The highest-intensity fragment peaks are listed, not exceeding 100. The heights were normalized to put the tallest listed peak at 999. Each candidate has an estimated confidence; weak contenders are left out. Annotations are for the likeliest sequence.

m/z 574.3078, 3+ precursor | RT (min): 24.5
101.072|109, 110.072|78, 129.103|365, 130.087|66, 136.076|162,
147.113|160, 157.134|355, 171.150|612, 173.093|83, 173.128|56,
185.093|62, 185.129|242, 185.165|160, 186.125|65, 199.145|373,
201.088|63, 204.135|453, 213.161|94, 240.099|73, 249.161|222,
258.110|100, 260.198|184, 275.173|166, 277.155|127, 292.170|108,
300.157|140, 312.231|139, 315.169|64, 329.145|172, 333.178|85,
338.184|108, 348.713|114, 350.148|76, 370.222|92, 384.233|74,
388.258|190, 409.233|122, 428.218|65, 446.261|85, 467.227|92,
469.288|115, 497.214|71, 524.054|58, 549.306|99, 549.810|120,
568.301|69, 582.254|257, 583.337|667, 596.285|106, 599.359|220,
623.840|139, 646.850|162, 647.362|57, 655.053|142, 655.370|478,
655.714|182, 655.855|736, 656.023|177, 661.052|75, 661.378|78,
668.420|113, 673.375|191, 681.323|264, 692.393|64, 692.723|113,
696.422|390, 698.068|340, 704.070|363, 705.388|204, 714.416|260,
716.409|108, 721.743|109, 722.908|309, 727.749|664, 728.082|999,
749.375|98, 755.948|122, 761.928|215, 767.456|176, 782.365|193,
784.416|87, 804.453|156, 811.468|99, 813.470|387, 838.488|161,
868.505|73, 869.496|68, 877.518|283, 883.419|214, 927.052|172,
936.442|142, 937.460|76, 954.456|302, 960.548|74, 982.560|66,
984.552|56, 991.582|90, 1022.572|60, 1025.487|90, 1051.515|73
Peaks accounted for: y2 338.184 | y3 467.227 | y4 582.254 | y5 681.323 | y6 782.365 | y7 883.419 | y8 954.456 | y9 1025.487 | b3 370.222 | b4 469.288 | b5 583.337 | b5++ 292.170 | b6 696.422 | b6++ 348.713 | b7 767.456 | b7++ 384.233 | b8 838.488 | y8-H2O 936.442 | b10-H2O 1022.572 | a6 668.420 | parent-H2O+++ 568.301 | imm. Y 136.076
Interpretation: RVNVNIAATTVDEYR
Reliability: 99%
Competing matches: -
Chemical formula: C73H121N23O25; Calculated monoisotopic mass: 1719.8904 Da; Error: +6.5 ppm; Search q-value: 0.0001; Order not fixed by the main ion series: R1-N3, Y14-R15

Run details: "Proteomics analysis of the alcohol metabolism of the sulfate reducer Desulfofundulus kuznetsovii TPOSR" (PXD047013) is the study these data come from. The sample comes from Desulfofundulus sp. TPOSR. Sample conditions: strain: TPOSR (DSM 110707); genome: GCF_011393055.1; material: cells; treatment: lactate (20 mM) as electron donor; time: mid-exponential phase. The digest was prepared with trypsin. The instrument was Orbitrap Exploris 480, and the fragmentation method was HCD.